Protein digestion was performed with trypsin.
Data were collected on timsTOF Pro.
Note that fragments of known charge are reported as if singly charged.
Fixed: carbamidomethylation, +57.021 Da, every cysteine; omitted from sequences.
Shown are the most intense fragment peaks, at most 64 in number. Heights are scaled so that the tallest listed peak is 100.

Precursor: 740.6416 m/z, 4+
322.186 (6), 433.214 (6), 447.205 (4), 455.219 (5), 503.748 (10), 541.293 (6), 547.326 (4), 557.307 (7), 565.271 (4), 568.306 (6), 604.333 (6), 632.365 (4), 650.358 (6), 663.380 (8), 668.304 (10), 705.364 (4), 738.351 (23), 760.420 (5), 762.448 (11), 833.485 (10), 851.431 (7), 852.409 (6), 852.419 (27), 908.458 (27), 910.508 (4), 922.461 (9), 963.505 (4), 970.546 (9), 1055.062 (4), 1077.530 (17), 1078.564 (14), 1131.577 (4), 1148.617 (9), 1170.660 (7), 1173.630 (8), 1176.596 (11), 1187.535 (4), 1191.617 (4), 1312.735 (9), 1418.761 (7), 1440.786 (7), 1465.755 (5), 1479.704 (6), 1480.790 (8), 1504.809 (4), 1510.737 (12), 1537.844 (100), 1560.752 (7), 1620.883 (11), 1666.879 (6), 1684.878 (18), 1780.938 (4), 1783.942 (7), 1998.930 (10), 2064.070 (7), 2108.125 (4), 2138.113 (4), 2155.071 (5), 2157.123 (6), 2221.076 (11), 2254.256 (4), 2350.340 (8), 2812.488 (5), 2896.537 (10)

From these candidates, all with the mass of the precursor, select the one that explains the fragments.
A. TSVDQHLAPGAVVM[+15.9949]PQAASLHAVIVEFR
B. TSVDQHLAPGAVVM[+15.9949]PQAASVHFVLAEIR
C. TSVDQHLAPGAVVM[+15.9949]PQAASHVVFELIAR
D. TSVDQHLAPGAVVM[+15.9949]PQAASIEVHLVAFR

Answer: A, TSVDQHLAPGAVVM[+15.9949]PQAASLHAVIVEFR. The matched b and y ions number 17 for A, 12 for B, 12 for C and 14 for D.

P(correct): 99%
Interpreted peaks: y2 = 322.186; y3-H2O = 433.214; b10^2+ = 503.748; internal PQAASL = 568.306; y5 = 663.380; b6 = 668.304; y14-H2O^2+ = 760.420; y6 = 762.448; y7 = 833.485; b8 = 852.419; y8 = 970.546; b11 = 1077.530; y10 = 1170.660; b12 = 1176.596; y12 = 1312.735; y13 = 1440.786; y14 = 1537.844; y15-CH4SO = 1620.883; y15-H2O = 1666.879; y15 = 1684.878; y16 = 1783.942; y20 = 2108.125